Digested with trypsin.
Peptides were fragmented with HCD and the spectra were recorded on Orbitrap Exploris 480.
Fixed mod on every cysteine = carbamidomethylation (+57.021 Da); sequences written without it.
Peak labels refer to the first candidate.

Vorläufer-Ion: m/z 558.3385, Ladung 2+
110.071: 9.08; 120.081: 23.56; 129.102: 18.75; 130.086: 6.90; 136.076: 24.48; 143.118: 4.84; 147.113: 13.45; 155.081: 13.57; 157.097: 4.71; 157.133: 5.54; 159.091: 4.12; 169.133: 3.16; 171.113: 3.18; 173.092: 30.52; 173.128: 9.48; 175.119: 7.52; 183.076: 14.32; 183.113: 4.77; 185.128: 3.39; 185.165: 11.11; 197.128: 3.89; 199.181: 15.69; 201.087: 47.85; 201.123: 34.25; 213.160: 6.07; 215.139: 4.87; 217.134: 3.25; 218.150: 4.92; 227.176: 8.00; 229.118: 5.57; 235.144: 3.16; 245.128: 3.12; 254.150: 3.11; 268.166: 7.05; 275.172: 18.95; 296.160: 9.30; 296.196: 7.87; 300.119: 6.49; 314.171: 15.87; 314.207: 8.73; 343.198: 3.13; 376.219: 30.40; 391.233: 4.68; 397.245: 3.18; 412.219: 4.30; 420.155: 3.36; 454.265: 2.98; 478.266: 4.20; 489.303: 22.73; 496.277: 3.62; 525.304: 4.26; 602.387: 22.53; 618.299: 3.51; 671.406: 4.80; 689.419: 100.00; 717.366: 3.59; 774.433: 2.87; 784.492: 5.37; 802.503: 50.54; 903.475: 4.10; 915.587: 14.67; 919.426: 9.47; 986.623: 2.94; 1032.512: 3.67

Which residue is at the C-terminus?
K (lysine).

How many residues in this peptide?
11 residues in total.

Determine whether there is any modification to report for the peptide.
No, none to report.

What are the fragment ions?
147.113 -> y1 +K, 218.150 -> y2 +A, 275.172 -> y3 +G, 376.219 -> y4 +T, 489.303 -> y5 +L, 602.387 -> y6 +L, 689.419 -> y7 +S, 802.503 -> y8 +L, 915.587 -> y9 +L, 986.623 -> y10 +A, 201.087 -> b2 +EA, 314.171 -> b3 +L, 129.102 -> y1-H2O, 130.086 -> y1-NH3, 201.123 -> y2-NH3, 671.406 -> y7-H2O, 784.492 -> y8-H2O, 183.076 -> b2-H2O, 296.160 -> b3-H2O, 496.277 -> b5-H2O, 173.092 -> a2, 157.133 -> internal AL-CO, 185.128 -> internal AL, 197.128 -> internal LT-H2O, 199.181 -> internal LL-CO, 215.139 -> internal LT, 227.176 -> internal LL, 296.196 -> internal LLS-H2O, 314.207 -> internal LLS, 343.198 -> internal LTGA

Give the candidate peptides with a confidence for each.
EALLSLLTGAK
Estimated confidence: 99%